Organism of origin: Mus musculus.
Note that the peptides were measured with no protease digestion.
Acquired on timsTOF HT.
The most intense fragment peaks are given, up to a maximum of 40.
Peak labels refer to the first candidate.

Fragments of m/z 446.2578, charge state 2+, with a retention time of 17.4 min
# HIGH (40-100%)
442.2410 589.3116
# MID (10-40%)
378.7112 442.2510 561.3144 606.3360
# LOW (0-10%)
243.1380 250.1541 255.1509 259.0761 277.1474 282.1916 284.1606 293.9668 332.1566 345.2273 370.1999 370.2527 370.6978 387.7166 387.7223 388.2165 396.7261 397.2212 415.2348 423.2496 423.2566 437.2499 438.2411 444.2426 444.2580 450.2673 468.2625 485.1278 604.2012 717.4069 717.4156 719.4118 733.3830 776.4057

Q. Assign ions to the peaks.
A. y(4) = 450.2673, b(4) = 442.2410, b(5) +F = 589.3116, b(6) +K = 717.4069, b(7)^2+ +G = 387.7166, b(7)-H2O^2+ = 378.7112, a(5) = 561.3144, p-H2O^2+ = 437.2499

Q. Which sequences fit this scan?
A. RGIDFKGV, 0.95